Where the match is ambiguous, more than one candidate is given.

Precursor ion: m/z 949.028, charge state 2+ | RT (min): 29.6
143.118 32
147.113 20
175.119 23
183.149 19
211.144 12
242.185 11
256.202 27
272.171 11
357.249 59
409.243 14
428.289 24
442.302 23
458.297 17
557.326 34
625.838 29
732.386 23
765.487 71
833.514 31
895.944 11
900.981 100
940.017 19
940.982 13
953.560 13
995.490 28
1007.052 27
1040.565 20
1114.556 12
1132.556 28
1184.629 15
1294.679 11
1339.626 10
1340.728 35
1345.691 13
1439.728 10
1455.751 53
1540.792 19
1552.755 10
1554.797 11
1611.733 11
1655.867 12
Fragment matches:
y7	765.487
y3	357.249
y14	1455.751
y13	1340.728
b5	557.326
b11	1132.556
b4	442.302
y1	147.113
int PL-CO	183.149
prec-H2O 2+	940.017
b15	1540.792
y4	458.297
y11	1184.629
int TPPL	409.243
y9	953.560
b11-H2O	1114.556
int PL	211.144
y16	1655.867
y15	1554.797
b2	242.185
b14	1439.728
Best hit: KLTVN(+0.98)GVC(+57.02)ASTPPLTPIK
Confidence: 0.99
Elemental formula: C84H145N21O26S | Calculated monoisotopic mass: 1896.0390 Da | Matched intensity: 53% | Bond coverage: 10 of 17 | Source protein: ERBB receptor feedback inhibitor 1 (ERRFI1, Q9UJM3) | Protein positions: 117-134 | Taxon: Homo sapiens | Precursor neutral mass: 1896.041 Da

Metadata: The sample is from Homo sapiens. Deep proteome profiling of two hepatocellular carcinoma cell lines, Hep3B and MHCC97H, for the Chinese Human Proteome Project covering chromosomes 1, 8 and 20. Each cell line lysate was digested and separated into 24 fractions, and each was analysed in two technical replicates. Experimental condition: run type: fraction series; strain: MHCC97H; material: cells; health: hepatocellular carcinoma; method: Q Exactive, data-dependent LC-MS/MS; fraction: fraction 9. Fragmentation: HCD.